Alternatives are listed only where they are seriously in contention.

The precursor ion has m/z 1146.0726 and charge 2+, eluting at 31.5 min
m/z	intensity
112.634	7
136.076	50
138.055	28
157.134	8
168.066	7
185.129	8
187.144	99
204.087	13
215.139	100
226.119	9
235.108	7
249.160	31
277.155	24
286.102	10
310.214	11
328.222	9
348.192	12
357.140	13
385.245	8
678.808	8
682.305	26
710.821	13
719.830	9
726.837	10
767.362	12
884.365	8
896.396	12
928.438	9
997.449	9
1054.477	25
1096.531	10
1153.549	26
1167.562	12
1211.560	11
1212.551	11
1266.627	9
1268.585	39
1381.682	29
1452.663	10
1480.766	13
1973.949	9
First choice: TLLGPAFAEC[Carbamidomethyl]HALVDSTAYLAA (80%)
Labelled peaks: 136.076 imm Y | 157.134 AL-CO internal | 185.129 AL internal | 187.144 a_2 | 215.139 b_2 | 226.119 GPA internal | 235.108 AY internal | 249.160 YL-CO internal | 277.155 YL internal | 310.214 b_3-H2O | 328.222 b_3 | 348.192 AYL internal | 385.245 b_4 | 1268.585 b_12 | 1381.682 b_13 | 1480.766 b_14

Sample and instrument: Biological source: Homo sapiens. Sample conditions: material: sputum. Enzyme: trypsin. The experiment used Q Exactive HF as its mass spectrometer.